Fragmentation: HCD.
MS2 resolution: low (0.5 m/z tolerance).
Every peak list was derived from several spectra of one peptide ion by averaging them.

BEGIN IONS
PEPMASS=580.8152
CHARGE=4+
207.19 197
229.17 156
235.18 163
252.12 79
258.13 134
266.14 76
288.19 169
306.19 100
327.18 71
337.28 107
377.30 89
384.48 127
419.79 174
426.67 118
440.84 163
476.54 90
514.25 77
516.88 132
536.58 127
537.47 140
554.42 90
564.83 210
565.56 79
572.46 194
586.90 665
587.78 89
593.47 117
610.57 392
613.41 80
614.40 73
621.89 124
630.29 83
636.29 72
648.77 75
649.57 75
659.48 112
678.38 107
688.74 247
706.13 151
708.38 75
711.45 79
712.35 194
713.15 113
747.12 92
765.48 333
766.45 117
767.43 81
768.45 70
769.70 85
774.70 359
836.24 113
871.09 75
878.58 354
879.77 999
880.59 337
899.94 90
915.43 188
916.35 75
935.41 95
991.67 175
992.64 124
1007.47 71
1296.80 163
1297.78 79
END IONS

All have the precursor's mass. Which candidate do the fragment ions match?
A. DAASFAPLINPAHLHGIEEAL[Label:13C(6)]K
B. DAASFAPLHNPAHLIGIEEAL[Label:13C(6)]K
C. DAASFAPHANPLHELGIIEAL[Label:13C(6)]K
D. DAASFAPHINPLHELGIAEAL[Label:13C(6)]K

Best fit: B
Tally of matched b and y ions: 18 for A, 22 for B, 16 for C and 17 for D.

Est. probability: 99%
Peak assignments: 266.14: y2; 337.28: y3; 708.38: y6; 765.48: y7; 878.58: y8; 991.67: y9; 564.83: y10^2; 1296.80: y12; 648.77: y12^2; 706.13: y13^2; 774.70: y14^2; 516.88: y14^3; 554.42: y15^3; 879.77: y16^2; 586.90: y16^3; 915.43: y17^2; 610.57: y17^3; 659.48: y18^3; 688.74: y19^3; 712.35: y20^3; 258.13: b3; 327.18: b4-H2O; 1007.47: b10-NH3; 766.45: y7 iso1; 1297.78: y12 iso1